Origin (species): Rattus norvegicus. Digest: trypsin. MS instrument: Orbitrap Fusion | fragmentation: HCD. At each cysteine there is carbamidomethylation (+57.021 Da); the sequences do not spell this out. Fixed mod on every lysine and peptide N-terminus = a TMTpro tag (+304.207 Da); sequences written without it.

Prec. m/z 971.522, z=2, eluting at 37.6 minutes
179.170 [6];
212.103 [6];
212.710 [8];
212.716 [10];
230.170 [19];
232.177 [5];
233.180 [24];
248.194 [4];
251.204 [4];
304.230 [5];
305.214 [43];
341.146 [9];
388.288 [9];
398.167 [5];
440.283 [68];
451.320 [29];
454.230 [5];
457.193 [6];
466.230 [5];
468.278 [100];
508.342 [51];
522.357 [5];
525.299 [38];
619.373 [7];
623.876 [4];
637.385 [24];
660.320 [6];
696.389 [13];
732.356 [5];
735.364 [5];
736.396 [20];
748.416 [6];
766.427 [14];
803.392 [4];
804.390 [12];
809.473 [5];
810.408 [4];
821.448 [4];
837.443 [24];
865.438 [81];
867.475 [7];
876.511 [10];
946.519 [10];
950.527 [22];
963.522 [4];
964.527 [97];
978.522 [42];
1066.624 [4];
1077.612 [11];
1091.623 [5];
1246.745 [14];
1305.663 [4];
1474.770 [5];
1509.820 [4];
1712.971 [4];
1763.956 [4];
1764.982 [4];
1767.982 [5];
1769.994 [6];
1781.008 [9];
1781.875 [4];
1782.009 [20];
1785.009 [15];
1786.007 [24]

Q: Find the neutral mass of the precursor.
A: Applying (m/z − 1.00728) × 2 yields 1941.029 Da.

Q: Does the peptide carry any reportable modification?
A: Modifications to report: none.

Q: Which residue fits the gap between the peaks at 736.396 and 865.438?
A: Measured gap 129.042 versus residue mass 129.043: a match to glutamate (E).

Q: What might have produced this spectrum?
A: YGPNELPTEEGK
Chance of being right: 99%

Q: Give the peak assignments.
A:
| m/z | ion |
|---|---|
| 212.103 | int. PN |
| 305.214 | intact tag |
| 341.146 | int. PNE |
| 398.167 | int. GPNE |
| 440.283 | a1 |
| 451.320 | y1 |
| 454.230 | int. PNEL |
| 457.193 | int. PTEE |
| 468.278 | b1 |
| 508.342 | y2 |
| 525.299 | b2 |
| 619.373 | y3-H2O |
| 637.385 | y3 |
| 736.396 | b4 |
| 748.416 | y4-H2O |
| 766.427 | y4 |
| 837.443 | a5 |
| 865.438 | b5 |
| 867.475 | y5 |
| 946.519 | y6-H2O |
| 950.527 | a6 |
| 964.527 | y6 |
| 978.522 | b6 |
| 1077.612 | y7 |
| 1305.663 | b9 |
| 1474.770 | y11 |
Probably co-isolated: YIDITRPQEAK (2+), giving y2 522.357, b3 696.389, b4 809.473, y5 876.511, b6 1066.624, y8 1246.745